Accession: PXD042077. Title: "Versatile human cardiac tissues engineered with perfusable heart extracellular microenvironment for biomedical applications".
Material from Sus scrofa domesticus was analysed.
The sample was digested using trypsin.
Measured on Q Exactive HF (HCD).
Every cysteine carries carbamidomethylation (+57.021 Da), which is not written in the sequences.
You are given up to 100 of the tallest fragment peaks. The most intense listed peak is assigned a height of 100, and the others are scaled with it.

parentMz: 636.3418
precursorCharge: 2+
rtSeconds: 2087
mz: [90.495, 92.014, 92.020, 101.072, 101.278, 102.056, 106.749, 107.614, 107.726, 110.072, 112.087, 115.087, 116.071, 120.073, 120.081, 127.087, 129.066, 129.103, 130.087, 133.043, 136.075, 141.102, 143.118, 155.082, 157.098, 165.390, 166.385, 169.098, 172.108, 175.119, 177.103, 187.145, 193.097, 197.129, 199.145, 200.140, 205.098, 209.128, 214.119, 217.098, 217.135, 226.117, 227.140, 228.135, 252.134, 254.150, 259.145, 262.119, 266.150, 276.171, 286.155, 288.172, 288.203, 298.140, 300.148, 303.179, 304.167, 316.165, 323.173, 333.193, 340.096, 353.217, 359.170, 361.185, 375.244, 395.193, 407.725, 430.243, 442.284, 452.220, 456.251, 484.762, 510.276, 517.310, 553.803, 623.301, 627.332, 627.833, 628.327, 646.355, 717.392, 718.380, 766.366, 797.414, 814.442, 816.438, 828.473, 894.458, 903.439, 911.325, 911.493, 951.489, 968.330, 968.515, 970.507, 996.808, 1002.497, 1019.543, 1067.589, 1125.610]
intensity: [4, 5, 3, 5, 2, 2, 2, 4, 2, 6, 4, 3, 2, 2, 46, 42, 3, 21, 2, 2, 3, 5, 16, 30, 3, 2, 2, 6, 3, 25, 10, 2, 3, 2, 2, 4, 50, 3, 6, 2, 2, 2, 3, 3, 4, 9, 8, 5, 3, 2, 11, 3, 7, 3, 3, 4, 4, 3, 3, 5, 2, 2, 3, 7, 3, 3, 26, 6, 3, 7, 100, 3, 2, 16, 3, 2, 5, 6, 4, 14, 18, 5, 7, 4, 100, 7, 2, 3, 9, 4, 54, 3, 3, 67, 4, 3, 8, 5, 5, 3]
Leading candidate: FGVGPPAETIQR (99%)
Modifications: none
Formula: C57H90N16O17
Explained intensity: 77%
Neutral mass: 1270.669 Da
Ions assigned: 456.251 = y8 2+, 814.442 = y7, 968.515 = y9, 911.493 = y8, 205.098 = b2, 120.081 = Imm-F, 127.087 = internal GP-CO, 155.082 = internal GP, 407.725 = y7 2+, 175.119 = y1, 129.103 = internal GV-CO, 717.392 = y6, 517.310 = y4, 646.355 = y5, 286.155 = b3-H2O, 177.103 = a2, 254.150 = internal VGP, 361.185 = b4, 214.119 = internal GVG, 627.833 = precursor-NH3 2+, 169.098 = internal PA, 627.332 = precursor-H2O 2+, 101.072 = Imm-Q, 1067.589 = y10, 141.102 = internal PA-CO, 333.193 = a4, 252.134 = internal GPP, 304.167 = b3, 303.179 = y2, 112.087 = Imm-R-NH3, 797.414 = y7-NH3, 951.489 = b10-H2O, 484.762 = y9 2+, 298.140 = internal PAE, 157.098 = internal GV, 395.193 = internal PPAE, 266.150 = internal PPA, 553.803 = y11-H2O 2+, 323.173 = internal GPPA, 276.171 = a3, 102.056 = Imm-E